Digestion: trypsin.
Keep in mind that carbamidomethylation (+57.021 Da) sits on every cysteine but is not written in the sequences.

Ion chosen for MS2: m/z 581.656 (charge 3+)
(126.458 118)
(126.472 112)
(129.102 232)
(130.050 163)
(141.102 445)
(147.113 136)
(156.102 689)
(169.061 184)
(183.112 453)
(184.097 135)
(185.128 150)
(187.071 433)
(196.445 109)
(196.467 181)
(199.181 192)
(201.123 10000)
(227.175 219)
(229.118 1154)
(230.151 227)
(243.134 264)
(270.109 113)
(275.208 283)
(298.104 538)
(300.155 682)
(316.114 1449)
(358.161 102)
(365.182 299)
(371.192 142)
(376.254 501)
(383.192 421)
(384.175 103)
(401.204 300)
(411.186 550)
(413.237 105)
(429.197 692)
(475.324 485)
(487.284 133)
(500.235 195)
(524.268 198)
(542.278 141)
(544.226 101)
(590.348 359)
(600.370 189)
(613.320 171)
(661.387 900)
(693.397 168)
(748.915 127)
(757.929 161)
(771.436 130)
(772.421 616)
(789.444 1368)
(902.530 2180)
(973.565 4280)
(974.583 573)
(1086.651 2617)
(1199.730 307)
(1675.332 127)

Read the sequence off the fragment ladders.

Taking the precursor at m/z 581.656 with its charge of 3+, we get a neutral mass of 1741.946 Da.

Here is the y series, read from the C-terminus and starting from water plus a proton (19.018):
y1 147.113: +128.095 = K
y2 275.208: +128.095 = K
y3 376.254: +101.046 = T
y4 475.324: +99.070 = V
y5 590.348: +115.024 = D
y6 661.387: +71.039 = A
y7 789.444: +128.057 = Q
y8 902.530: +113.086 = L/I
y9 973.565: +71.035 = A
y10 1086.651: +113.086 = L/I
y11 1199.730: +113.079 = L/I
MH+ exceeds the last y ion by 543.22, corresponding to residues left unassigned

The b series goes from the N-terminus, and its starting value is a proton (1.007):
b2 229.118: +228.111 = a gap that may be D + L/I, or E + V, or M + P (this step gives no order)
b3 358.161: +129.043 = E
b(n) 544.226: +186.065 = a gap that may be W, or A + D, or E + G (this step gives no order)

Combined: <228.111>E<186.065>LLALQADVTKK. These steps give only the mass of each gap. Any L could be I.

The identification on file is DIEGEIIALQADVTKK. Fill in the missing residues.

The gap of 228.111 is DI, calculated 228.111.
The gap of 186.065 is GE, calculated 186.064.
The whole peptide comes to 1741.946 Da, against 1741.946 measured.

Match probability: 0.99
Ions assigned: 129.102 = y1-H2O; 147.113 = y1; 169.061 = internal-EG-H2O; 185.128 = internal-IA; 187.071 = internal-EG; 199.181 = internal-II-CO; 201.123 = a2; 227.175 = internal-II; 229.118 = b2; 230.151 = internal-TK; 243.134 = internal-IE; 275.208 = y2; 298.104 = internal-EGE-H2O; 300.155 = internal-IEG; 316.114 = internal-EGE; 358.161 = b3; 376.254 = y3; 413.237 = internal-GEII; 429.197 = internal-IEGE; 475.324 = y4; 487.284 = y9 2+; 544.226 = b5; 590.348 = y5; 600.370 = y11 2+; 661.387 = y6; 693.397 = y13 2+; 748.915 = y14-H2O 2+; 757.929 = y14 2+; 771.436 = y7-H2O; 772.421 = y7-NH3; 789.444 = y7; 902.530 = y8; 973.565 = y9; 1086.651 = y10; 1199.730 = y11